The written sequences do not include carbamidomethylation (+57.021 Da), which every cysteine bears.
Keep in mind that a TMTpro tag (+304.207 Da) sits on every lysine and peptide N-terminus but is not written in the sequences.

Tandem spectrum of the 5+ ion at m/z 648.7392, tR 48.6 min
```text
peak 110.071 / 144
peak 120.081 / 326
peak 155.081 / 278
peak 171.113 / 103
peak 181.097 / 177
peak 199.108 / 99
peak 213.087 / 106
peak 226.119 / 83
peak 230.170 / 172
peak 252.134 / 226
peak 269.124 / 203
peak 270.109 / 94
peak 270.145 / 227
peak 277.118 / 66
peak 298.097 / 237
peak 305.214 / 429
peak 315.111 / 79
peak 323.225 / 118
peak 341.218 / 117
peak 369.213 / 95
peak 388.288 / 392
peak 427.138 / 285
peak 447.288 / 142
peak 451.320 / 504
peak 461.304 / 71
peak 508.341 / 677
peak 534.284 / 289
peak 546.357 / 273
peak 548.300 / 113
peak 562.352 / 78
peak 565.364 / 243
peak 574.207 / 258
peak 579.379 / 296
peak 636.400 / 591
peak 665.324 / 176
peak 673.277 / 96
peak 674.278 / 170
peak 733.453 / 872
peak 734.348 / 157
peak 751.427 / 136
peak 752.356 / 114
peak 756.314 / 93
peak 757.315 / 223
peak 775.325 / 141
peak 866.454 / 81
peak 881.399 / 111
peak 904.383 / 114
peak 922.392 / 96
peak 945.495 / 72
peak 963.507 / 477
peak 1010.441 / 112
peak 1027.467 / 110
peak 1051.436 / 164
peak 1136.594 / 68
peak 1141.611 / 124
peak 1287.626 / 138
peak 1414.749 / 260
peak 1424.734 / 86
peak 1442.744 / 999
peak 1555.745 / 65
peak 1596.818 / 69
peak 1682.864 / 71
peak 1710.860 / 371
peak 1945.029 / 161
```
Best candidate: GGDMSEEKPGNPTPTAVPDGENK
Posterior probability: 0.99
Close rivals: -
Molecular formula: C119[13C]21H226N30[15N]6O48S; Calculated mass: 3238.6598 Da; Mass error: -0.0 ppm; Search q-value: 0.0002; Source protein: Thioredoxin-related transmembrane protein 2 (Tmx2, Q5XIK2); Protein's organism: Rattus norvegicus; Observed mass: 3238.660 Da; Residues the ladder does not order: G1-D3, P9-G10, P12-V17, G20-E21
Fragment ions: 1442.744: b8+, 451.320: y1+, 963.507: y6+, 305.214: whole tag, 1710.860: b11+, 534.284: b3+, 1414.749: y11-H2O+, 565.364: y2+, 270.145: internal-PTA, 252.134: internal-PTA-H2O, 269.124: internal-PGN, 665.324: b4+, 734.348: b5-H2O+, 751.427: y4+, 752.356: b5+, 1010.441: b7+, 881.399: b6+, 369.213: internal-PTAV, 270.109: internal-PDG, 1424.734: b8-H2O+, 866.454: y5+, 945.495: y6-H2O+, 1682.864: y14-H2O+, 1596.818: b10+

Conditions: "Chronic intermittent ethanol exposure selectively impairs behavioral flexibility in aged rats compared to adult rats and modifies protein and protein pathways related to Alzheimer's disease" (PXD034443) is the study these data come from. Sample organism: Rattus norvegicus. Conditions of this sample: material: hippocampus; time: young adult (8 weeks old at start); tmt mix: ethanol gavage and water gavage rats; fraction: 16. Proteolysis was carried out with trypsin. Acquisition was done on Q Exactive HF.